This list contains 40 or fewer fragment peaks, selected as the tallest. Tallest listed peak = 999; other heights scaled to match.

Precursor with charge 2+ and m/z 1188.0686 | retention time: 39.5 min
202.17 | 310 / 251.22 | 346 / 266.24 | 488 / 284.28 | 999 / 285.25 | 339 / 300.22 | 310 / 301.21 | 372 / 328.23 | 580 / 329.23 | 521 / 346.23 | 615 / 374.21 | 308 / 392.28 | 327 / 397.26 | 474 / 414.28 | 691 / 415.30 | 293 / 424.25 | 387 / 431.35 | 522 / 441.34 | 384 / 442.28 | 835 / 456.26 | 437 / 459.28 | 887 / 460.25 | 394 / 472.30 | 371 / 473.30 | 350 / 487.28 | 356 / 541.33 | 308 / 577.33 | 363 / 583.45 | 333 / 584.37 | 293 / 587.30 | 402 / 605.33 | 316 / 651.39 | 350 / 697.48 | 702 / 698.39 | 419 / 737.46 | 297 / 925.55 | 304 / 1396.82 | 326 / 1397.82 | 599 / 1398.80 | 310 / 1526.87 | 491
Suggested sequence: SGSNLYDIEGSNVDQVNWLHK
How sure: 0.90
Mods: none; Molecular formula: C103H155N29O36; Precursor mass error: +1.6 ppm; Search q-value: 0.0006; Observed mass: 2374.123 Da
Peak identities: 284.28 -> y2+ | 397.26 -> y3+ | 583.45 -> y4+ | 697.48 -> y5+ | 1396.82 -> y12+ | 346.23 -> b4+ | 459.28 -> b5+ | 737.46 -> b7+ | 266.24 -> y2-H2O+ | 328.23 -> b4-H2O+ | 441.34 -> b5-H2O+ | 442.28 -> b5-NH3+ | 605.33 -> b6-NH3+ | 431.35 -> a5+ | 698.39 -> y5+ isotope

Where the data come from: Taxonomy: Apis mellifera. Conditions of this sample: material: hemocytes; extract: cell-surface tryptic shaving peptides. Digestion enzyme: trypsin. Mass spectrometer Orbitrap Exploris 240, fragmentation HCD. Low-resolution MS/MS; allow 0.5 m/z on fragment masses.